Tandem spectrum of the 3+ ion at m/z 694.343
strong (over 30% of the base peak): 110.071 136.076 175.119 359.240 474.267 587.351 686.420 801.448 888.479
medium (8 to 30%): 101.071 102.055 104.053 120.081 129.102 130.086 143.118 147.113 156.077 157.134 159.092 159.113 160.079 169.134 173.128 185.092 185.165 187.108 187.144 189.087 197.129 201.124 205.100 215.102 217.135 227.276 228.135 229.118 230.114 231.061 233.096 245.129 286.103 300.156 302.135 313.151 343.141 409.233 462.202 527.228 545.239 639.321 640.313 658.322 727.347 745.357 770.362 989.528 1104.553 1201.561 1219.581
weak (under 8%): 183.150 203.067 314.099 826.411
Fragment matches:
101.071	imm. Q
104.053	imm. M
159.113	int. SV-CO
173.128	int. LS-CO
175.119	y1
187.108	int. SV
189.087	int. TS
201.124	int. LS
203.067	int. SD
205.100	a2
215.102	int. VD
229.118	int. ID
230.114	int. TQ
231.061	int. DD
233.096	b2
300.156	int. IDA
302.135	int. SVD
343.141	b3-H2O
359.240	y3
462.202	b4
474.267	y4
545.239	b5-H2O
587.351	y5
658.322	b6-H2O
686.420	y6
745.357	b7-H2O
801.448	y7
888.479	y8
989.528	y9
1104.553	y10
1201.561	y11-H2O
1219.581	y11
Proposed peptides:
1) MTQTTLSVDDTSDVIDALR | 99%
Modified residues: none | Formula: C85H145N23O35S | Calculated mass: 2079.9994 Da | Measured neutral mass: 2080.007 Da | Peptide ends: one end was not made by the enzyme

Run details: For digestion, trypsin was used. Ions fragmented via HCD.